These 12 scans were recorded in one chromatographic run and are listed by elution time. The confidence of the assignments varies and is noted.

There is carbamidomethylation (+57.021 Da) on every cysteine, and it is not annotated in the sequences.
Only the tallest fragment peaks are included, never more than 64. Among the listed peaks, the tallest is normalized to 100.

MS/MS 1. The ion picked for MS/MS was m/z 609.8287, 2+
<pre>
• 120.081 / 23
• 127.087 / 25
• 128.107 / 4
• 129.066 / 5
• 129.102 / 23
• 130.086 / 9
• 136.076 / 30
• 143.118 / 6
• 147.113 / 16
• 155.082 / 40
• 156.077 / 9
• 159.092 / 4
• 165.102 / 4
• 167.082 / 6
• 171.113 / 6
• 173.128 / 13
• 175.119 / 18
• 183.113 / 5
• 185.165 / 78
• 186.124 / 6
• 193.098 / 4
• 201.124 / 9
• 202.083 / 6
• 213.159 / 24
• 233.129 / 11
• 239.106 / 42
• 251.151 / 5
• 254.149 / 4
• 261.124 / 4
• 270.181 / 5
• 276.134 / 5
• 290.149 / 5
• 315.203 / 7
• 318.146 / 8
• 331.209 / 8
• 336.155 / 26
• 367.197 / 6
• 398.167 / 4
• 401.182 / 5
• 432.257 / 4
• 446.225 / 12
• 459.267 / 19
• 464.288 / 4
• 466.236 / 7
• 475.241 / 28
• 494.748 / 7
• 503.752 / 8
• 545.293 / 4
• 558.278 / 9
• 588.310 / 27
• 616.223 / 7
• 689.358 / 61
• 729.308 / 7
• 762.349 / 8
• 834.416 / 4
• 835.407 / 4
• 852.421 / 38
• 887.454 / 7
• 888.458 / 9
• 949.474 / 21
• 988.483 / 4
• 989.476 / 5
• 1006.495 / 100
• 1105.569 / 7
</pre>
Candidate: LVGPYTEQGVR
Chance of being right: 0.99
Annotated peaks: 175.119 is y(1); 331.209 is y(3); 459.267 is y(4); 588.310 is y(5); 689.358 is y(6); 852.421 is y(7); 949.474 is y(8); 475.241 is y(8)++; 1006.495 is y(9); 503.752 is y(9)++; 1105.569 is y(10); 213.159 is b(2); 270.181 is b(3); 834.416 is y(7)-H2O; 466.236 is y(8)-H2O++; 988.483 is y(9)-H2O; 989.476 is y(9)-NH3; 494.748 is y(9)-H2O++; 185.165 is a(2); 127.087 is internal GP-CO; 155.082 is internal GP; 233.129 is internal PY-CO; 254.149 is internal VGP; 261.124 is internal PY; 318.146 is internal GPY; 136.076 is imm(Y)

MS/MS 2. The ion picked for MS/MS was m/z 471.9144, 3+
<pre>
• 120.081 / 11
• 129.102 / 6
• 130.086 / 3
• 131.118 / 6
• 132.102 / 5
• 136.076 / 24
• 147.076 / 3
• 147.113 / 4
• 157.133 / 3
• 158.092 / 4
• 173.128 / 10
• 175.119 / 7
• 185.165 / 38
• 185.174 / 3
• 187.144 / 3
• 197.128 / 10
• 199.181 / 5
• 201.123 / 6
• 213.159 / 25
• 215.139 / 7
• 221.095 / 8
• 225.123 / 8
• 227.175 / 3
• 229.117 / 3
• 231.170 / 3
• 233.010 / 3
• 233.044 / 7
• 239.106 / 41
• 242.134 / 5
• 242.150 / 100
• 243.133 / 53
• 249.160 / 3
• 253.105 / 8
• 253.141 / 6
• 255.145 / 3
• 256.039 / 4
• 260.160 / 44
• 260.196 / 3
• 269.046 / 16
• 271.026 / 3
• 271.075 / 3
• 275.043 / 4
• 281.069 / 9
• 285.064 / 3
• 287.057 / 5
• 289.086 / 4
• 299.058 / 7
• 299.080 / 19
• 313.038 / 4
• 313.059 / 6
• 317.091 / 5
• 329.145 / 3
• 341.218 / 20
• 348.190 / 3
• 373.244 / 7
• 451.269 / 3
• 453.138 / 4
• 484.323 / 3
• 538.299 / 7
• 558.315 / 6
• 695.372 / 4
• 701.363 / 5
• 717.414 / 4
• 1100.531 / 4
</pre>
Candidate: ITVEEFHHVFR
Chance of being right: 0.65
Annotated peaks: 175.119 is y(1); 558.315 is y(4); 695.372 is y(5); 348.190 is y(5)++; 1100.531 is y(8); 215.139 is b(2); 158.092 is y(1)-NH3; 197.128 is b(2)-H2O; 187.144 is a(2); 120.081 is imm(F)

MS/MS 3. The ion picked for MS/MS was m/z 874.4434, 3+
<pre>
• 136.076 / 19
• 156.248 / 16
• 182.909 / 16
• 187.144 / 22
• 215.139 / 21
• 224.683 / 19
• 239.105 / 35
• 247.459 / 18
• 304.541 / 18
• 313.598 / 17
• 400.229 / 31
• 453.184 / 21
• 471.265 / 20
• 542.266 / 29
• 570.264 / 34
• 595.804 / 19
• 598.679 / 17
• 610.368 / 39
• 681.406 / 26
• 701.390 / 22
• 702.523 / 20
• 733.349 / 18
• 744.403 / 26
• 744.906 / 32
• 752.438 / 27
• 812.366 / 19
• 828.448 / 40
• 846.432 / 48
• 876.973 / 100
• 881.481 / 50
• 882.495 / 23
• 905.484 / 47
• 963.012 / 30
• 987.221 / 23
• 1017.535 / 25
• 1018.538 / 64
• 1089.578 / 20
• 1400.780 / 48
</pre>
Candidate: AGGGGGGGVQNGPPASPTLAHEAAPLPAGR
Chance of being right: 0.90
Annotated peaks: 400.229 is y(4); 610.368 is y(6); 681.406 is y(7); 752.438 is y(8); 881.481 is y(9); 1018.538 is y(10); 1089.578 is y(11); 1400.780 is y(14); 744.403 is y(15)++; 828.448 is y(17)++; 876.973 is y(18)++; 905.484 is y(19)++; 570.264 is b(9); 812.366 is b(11); 1017.535 is y(21)-H2O++; 453.184 is b(8)-H2O; 542.266 is a(9); 187.144 is internal TL-CO; 215.139 is internal TL; 744.906 is y(15)++ iso1

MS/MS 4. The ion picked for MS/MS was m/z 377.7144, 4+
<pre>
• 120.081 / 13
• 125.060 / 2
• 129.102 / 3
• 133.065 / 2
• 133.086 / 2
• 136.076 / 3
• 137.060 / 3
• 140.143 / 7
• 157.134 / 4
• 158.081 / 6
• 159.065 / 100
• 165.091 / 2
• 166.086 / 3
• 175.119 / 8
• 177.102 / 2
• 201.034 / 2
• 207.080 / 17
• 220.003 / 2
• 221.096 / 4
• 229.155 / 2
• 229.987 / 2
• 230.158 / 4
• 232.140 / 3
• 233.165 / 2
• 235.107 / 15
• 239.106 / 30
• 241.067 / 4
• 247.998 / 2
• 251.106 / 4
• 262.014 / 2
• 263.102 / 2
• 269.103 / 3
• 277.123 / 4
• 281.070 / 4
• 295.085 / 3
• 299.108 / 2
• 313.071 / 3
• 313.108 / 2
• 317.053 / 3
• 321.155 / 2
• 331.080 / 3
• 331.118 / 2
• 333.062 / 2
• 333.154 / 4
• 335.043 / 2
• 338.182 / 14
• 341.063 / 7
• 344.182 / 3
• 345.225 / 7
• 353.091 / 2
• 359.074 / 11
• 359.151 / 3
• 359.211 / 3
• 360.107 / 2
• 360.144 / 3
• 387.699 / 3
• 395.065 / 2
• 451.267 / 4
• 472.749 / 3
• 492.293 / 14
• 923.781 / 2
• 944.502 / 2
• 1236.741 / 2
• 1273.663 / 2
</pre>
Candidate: ALDHLHSLGIIYR
Chance of being right: 0.90
Annotated peaks: 175.119 is y(1); 338.182 is y(2); 451.267 is y(3); 344.182 is b(6)++; 387.699 is b(7)++; 944.502 is b(9); 472.749 is b(9)++; 321.155 is y(2)-NH3; 157.134 is a(2); 136.076 is imm(Y)

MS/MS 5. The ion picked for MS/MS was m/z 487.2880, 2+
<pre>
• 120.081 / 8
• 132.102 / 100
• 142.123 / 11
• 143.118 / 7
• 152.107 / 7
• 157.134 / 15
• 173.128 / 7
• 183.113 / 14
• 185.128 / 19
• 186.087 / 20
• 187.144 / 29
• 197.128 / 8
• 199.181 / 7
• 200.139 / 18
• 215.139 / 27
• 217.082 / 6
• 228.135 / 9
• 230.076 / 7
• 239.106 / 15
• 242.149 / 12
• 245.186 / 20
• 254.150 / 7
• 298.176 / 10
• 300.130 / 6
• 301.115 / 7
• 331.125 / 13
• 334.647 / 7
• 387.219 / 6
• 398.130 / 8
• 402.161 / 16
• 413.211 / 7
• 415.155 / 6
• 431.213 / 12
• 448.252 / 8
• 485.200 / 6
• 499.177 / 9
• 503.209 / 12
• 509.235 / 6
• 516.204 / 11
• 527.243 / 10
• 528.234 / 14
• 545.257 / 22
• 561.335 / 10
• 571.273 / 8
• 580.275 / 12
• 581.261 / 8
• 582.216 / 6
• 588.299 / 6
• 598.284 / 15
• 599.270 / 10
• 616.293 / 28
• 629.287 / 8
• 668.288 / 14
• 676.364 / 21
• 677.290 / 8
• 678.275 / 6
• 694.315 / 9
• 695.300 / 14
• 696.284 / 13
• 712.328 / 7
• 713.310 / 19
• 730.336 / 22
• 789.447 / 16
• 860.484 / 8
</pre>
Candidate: LALDLVSSR
Chance of being right: 0.90
Annotated peaks: 448.252 is y(4); 561.335 is y(5); 676.364 is y(6); 789.447 is y(7); 860.484 is y(8); 185.128 is b(2); 157.134 is a(2)

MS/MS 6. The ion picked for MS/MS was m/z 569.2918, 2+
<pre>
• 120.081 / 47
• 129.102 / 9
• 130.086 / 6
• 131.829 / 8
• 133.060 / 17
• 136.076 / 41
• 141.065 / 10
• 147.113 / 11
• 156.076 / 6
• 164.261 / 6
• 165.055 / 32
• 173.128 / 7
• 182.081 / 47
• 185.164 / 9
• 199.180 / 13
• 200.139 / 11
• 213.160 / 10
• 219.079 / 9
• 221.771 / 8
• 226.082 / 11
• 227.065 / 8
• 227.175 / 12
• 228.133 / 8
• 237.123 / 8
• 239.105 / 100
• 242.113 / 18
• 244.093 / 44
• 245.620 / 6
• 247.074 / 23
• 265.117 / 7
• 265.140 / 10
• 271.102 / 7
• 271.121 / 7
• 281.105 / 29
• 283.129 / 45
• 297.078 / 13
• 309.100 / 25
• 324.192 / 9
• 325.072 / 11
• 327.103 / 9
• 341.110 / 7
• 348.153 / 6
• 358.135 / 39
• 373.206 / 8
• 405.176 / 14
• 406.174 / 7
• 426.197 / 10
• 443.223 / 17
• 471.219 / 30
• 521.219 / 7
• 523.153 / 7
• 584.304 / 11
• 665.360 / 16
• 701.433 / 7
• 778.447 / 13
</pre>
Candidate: DQNILLGTTY
Chance of being right: 0.99
Annotated peaks: 182.081 is y(1); 283.129 is y(2); 244.093 is b(2); 358.135 is b(3); 471.219 is b(4); 584.304 is b(5); 265.117 is y(2)-H2O; 226.082 is b(2)-H2O; 227.065 is b(2)-NH3; 341.110 is b(3)-NH3; 443.223 is a(4); 373.206 is internal LGTT; 136.076 is imm(Y)

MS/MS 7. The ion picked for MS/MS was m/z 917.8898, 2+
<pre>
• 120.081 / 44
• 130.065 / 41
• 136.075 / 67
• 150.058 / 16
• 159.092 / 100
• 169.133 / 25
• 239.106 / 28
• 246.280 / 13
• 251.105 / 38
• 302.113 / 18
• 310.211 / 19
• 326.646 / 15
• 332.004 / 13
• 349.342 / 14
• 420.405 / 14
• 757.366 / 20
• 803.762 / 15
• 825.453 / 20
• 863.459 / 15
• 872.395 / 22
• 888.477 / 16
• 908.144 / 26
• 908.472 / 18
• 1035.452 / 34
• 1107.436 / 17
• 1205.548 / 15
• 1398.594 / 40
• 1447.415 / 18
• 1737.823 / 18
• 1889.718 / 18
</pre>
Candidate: TLNHQYDYTFDWTM
Chance of being right: 0.90
Annotated peaks: 150.058 is y(1); 251.105 is y(2); 757.366 is b(6); 872.395 is b(7); 1035.452 is b(8); 1398.594 is b(11); 302.113 is internal DW; 120.081 is imm(F); 136.075 is imm(Y); 159.092 is imm(W)

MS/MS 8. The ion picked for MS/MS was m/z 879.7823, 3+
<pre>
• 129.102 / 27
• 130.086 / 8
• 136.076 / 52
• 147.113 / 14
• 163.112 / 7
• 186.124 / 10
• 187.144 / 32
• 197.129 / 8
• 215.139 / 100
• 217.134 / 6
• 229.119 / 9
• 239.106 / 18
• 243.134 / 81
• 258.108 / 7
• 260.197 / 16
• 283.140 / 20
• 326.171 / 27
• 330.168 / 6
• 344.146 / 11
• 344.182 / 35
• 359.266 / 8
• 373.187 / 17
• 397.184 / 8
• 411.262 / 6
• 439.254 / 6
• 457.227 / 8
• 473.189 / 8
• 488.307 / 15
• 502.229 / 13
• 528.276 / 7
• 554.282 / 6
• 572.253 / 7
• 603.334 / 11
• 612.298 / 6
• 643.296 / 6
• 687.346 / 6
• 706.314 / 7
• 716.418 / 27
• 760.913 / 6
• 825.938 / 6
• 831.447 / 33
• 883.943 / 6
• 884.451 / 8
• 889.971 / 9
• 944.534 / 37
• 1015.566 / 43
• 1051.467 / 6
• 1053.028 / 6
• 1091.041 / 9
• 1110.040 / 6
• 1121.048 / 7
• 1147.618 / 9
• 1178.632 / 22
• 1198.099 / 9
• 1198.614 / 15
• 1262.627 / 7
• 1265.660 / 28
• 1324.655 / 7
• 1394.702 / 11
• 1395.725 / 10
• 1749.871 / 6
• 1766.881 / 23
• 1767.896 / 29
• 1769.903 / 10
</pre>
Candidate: LETLDNGKPFQESYALDLDEVIK
Chance of being right: 0.99
Annotated peaks: 147.113 is y(1); 260.197 is y(2); 359.266 is y(3); 488.307 is y(4); 603.334 is y(5); 716.418 is y(6); 831.447 is y(7); 944.534 is y(8); 1015.566 is y(9); 1178.632 is y(10); 1265.660 is y(11); 1394.702 is y(12); 1766.881 is y(15); 883.943 is y(15)++; 1091.041 is y(19)++; 1198.099 is y(21)++; 1262.627 is y(22)++; 243.134 is b(2); 344.182 is b(3); 129.102 is y(1)-H2O; 130.086 is y(1)-NH3; 1749.871 is y(15)-NH3; 326.171 is b(3)-H2O; 439.254 is b(4)-H2O; 554.282 is b(5)-H2O; 215.139 is a(2); 186.124 is internal GK; 229.119 is internal LD; 258.108 is internal QE; 330.168 is internal TLD; 344.146 is internal DLD; 373.187 is internal PFQ; 457.227 is internal LDLD; 473.189 is internal DLDE; 502.229 is internal PFQE; 136.076 is imm(Y); 884.451 is y(15)++ iso1; 1767.896 is y(15) iso1

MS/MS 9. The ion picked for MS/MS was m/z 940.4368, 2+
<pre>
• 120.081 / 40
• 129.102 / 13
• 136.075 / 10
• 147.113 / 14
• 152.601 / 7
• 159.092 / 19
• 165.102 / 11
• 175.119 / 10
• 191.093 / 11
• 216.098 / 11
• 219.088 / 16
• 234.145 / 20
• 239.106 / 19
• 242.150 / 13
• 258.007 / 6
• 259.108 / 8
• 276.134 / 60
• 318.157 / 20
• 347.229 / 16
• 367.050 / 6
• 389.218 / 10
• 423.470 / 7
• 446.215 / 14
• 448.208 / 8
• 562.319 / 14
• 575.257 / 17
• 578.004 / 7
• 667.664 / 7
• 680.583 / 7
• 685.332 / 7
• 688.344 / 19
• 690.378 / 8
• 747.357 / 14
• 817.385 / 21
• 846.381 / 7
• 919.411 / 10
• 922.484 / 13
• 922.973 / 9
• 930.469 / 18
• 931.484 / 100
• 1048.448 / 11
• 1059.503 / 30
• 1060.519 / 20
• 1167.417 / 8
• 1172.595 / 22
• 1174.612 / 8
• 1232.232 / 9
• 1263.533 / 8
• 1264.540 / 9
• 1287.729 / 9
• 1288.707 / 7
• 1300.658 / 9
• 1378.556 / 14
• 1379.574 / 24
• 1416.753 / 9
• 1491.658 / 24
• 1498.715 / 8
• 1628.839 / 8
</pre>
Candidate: FQIIN[+0.9840]NTEGDWWEAR
Chance of being right: 0.75
Next best: FQIINN[+0.9840]TEGDWWEAR (confidence 0.20)
Too few site-determining ions to place the modification firmly.
Annotated peaks (best match): 175.119 is y(1); 747.357 is y(5); 919.411 is y(7); 1048.448 is y(8); 575.257 is y(9)++; 1263.533 is y(10); 1378.556 is y(11); 1491.658 is y(12); 276.134 is b(2); 389.218 is b(3); 259.108 is b(2)-NH3; 120.081 is imm(F); 159.092 is imm(W); 1264.540 is y(10) iso1

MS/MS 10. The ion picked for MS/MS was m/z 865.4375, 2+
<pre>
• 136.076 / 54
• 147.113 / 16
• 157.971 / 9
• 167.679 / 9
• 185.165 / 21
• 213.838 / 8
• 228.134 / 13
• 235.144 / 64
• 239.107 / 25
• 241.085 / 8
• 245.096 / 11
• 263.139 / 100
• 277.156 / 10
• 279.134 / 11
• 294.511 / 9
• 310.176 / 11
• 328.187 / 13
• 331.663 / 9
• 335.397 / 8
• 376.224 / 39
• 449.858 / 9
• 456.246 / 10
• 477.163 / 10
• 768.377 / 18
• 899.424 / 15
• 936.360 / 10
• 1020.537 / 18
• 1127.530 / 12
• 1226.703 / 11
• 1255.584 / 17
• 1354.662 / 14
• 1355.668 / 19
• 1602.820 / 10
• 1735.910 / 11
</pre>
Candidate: VYIVQDLMETDLYK
Chance of being right: 0.99
Annotated peaks: 147.113 is y(1); 310.176 is y(2); 768.377 is y(6); 899.424 is y(7); 1127.530 is y(9); 1255.584 is y(10); 1354.662 is y(11); 263.139 is b(2); 376.224 is b(3); 235.144 is a(2); 228.134 is internal VQ; 277.156 is internal YI; 456.246 is internal IVQD; 477.163 is internal METD; 136.076 is imm(Y); 1355.668 is y(11) iso1

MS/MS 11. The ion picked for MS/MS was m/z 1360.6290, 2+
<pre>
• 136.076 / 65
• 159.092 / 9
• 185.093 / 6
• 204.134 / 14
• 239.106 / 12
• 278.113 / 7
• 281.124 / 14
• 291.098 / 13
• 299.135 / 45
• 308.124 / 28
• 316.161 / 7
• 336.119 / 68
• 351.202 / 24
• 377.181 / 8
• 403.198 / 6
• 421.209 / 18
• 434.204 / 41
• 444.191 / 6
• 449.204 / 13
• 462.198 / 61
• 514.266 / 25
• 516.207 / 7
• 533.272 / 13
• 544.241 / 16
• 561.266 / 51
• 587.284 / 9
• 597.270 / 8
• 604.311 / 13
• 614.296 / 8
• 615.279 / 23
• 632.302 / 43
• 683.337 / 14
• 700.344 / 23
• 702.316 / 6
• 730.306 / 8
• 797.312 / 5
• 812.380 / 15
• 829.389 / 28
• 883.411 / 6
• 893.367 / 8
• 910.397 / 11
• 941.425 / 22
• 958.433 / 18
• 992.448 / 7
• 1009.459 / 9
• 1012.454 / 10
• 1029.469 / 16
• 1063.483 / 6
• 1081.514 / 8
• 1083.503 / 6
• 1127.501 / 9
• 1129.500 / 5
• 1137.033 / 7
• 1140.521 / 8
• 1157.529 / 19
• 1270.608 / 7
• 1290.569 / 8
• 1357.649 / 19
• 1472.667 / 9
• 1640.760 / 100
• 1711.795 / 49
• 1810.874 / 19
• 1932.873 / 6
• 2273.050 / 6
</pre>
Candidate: N[+0.9840]GYIPSNYVAPADSIQAEEWYFGK
Chance of being right: 0.98
Annotated peaks: 204.134 is y(2); 351.202 is y(3); 514.266 is y(4); 700.344 is y(5); 829.389 is y(6); 958.433 is y(7); 1029.469 is y(8); 1157.529 is y(9); 1270.608 is y(10); 1357.649 is y(11); 1472.667 is y(12); 1640.760 is y(14); 1711.795 is y(15); 1810.874 is y(16); 336.119 is b(3); 449.204 is b(4); 910.397 is b(8); 1009.459 is b(9); 812.380 is y(14)-NH3++; 615.279 is b(6)-H2O; 730.306 is b(7)-NH3; 893.367 is b(8)-NH3; 1063.483 is b(10)-NH3; 308.124 is a(3); 421.209 is a(4); 185.093 is internal PS; 278.113 is internal NY; 281.124 is internal PSN-H2O; 299.135 is internal PSN; 377.181 is internal NYV; 462.198 is internal PSNY; 516.207 is internal AEEW; 561.266 is internal PSNYV; 632.302 is internal PSNYVA; 136.076 is imm(Y); 159.092 is imm(W)

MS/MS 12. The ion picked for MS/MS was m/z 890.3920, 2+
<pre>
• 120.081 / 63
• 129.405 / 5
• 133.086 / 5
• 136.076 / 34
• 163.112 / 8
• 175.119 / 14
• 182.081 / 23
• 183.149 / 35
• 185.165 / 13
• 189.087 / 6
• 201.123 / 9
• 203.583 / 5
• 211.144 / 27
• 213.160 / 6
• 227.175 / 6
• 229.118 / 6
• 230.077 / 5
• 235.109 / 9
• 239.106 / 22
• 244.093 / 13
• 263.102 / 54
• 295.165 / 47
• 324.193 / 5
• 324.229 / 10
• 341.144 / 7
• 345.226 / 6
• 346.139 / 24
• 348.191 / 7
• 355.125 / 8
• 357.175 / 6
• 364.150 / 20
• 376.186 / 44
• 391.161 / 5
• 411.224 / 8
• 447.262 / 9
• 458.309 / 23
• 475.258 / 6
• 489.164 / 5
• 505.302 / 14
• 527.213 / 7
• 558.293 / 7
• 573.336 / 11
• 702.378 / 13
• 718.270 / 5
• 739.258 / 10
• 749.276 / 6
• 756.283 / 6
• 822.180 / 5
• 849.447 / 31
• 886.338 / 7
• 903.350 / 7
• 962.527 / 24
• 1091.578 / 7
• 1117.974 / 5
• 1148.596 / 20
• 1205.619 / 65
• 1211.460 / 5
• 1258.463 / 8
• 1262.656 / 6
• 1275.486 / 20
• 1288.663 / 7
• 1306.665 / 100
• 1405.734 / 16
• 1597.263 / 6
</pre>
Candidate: DTFYDNFENEPILY
Chance of being right: 0.99
Annotated peaks: 182.081 is y(1); 295.165 is y(2); 505.302 is y(4); 364.150 is b(3); 527.213 is b(4); 756.283 is b(6); 903.350 is b(7); 1275.486 is b(10); 346.139 is b(3)-H2O; 739.258 is b(6)-NH3; 1258.463 is b(10)-NH3; 189.087 is a(2); 324.229 is internal PIL; 341.144 is internal NEP; 391.161 is internal NFE; 120.081 is imm(F); 136.076 is imm(Y)

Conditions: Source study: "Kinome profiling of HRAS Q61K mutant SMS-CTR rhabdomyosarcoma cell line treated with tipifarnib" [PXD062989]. Species sampled: Homo sapiens. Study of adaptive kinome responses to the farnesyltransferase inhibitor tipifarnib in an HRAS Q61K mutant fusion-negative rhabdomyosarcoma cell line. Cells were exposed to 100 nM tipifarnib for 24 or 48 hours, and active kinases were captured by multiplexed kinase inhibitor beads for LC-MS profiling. The sample: strain: SMS-CTR; material: rhabdomyosarcoma cell line; genotype: HRAS Q61K mutant; extract: multiplexed kinase inhibitor bead enrichment. The sample was digested using trypsin. Spectra were acquired by HCD fragmentation; the instrument was Q Exactive HF.